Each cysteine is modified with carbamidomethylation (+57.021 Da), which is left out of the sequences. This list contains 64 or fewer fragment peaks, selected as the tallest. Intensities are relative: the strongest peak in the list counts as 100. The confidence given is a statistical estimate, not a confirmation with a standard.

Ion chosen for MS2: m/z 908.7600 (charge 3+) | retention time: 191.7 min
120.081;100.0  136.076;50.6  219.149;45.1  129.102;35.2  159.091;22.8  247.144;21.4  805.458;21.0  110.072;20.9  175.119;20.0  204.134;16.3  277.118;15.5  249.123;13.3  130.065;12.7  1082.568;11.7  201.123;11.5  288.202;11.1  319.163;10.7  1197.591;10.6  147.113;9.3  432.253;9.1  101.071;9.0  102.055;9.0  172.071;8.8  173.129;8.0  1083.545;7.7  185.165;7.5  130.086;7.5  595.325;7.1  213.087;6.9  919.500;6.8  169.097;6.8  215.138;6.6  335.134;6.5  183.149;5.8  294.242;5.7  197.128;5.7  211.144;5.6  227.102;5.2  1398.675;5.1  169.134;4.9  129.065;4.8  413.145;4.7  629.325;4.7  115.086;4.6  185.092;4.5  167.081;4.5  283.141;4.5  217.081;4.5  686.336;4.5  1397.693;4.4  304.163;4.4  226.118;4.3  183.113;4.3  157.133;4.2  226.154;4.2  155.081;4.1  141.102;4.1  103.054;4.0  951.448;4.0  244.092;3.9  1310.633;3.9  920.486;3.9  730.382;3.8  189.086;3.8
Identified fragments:
* 102.055 = imm(E)
* 120.081 = imm(F)
* 136.076 = imm(Y)
* 159.091 = imm(W)
* 173.129 = int(SI-CO)
* 175.119 = y_1
* 183.113 = int(SI-H2O)
* 183.149 = int(PL-CO)
* 189.086 = int(TS)
* 201.123 = int(SI)
* 211.144 = int(PL)
* 217.081 = int(SE)
* 219.149 = a_2
* 247.144 = b_2
* 249.123 = int(FE-CO)
* 277.118 = int(FE)
* 304.163 = y_2
* 432.253 = y_3
* 595.325 = y_4
* 805.458 = y_6
* 919.500 = y_7
* 1082.568 = y_8
* 1197.591 = y_9
* 1397.693 = y_11
Best match: FVFEWDASEDTSIDYNPLYKER
Conf.: 90%
Not ruled out: none in contention
Modifications: none
Calculated mass: 2723.2391 Da
Matched intensity: 59%
Protein match: Probable ATP-dependent RNA helicase DDX23 (DDX23, Q9BUQ8)
Position in protein: 272-293
Species: Homo sapiens
Observed mass: 2723.258 Da

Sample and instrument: Taxonomy: Homo sapiens. Recorded for this sample: material: peripheral blood mononuclear cells; treatment: inflammatory stimulation; extract: nuclear proteins; method: Q Exactive LC-MS/MS. Digestion: trypsin. Which fragmentation method? HCD.